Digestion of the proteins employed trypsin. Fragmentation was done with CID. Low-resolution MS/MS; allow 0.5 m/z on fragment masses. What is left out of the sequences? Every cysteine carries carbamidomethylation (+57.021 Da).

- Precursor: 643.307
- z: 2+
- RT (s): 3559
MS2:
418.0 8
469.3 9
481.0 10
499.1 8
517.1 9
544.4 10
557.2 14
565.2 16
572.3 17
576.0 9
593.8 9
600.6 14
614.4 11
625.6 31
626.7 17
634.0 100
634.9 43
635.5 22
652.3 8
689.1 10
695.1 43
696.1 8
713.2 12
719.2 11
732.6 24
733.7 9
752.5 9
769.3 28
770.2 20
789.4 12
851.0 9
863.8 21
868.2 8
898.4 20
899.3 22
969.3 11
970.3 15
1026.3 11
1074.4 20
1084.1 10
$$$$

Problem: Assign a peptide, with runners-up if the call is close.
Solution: DGSGAEGFFTLGK - 99%

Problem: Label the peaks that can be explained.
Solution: 418.0 y4, 565.2 y5, 769.3 y7, 898.4 y8, 557.2 y11^2, 517.1 b6, 868.2 b9, 969.3 b10, 499.1 b6-H2O, 634.0 prec-H2O^2

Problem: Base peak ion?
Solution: m/z 634.0 is identified as prec-H2O^2, representing the whole peptide after loss of water.

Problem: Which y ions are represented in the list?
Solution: y4, y5, y7, y8 and y11.